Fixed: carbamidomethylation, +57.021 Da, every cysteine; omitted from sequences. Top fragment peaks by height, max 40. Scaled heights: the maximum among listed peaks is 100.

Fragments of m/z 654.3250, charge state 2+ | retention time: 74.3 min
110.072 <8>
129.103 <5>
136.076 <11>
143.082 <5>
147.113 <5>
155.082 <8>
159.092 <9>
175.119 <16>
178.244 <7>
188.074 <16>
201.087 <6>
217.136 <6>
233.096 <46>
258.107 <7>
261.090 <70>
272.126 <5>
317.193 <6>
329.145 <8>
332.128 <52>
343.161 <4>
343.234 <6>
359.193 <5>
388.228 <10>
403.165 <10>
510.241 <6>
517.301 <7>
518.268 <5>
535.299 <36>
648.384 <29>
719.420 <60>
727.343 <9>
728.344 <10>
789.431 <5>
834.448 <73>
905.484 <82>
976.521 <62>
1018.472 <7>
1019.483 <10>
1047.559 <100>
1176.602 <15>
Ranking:
* MEAAADAIFAAAR: medium
* MEAAADALFAAAR: very low
Measured neutral mass: 1306.635 Da
Fragment ions for the first candidate: int AA 143.082; y1 175.119; int EA 201.087; a2 233.096; int AAD 258.107; b2 261.090; int EAA 272.126; y3 317.193; int AAAD 329.145; b3 332.128; int EAAA 343.161; y4 388.228; b4 403.165; y5-NH3 518.268; y5 535.299; y6 648.384; y7 719.420; y8 834.448; y9 905.484; y10 976.521; y11 1047.559; y12 1176.602

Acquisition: Organism(s): Moorella thermoacetica ATCC 39073. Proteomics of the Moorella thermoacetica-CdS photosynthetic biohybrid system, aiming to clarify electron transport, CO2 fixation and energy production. enzyme=trypsin. The fragmentation method was HCD, and the measurements were made on Orbitrap Fusion Lumos.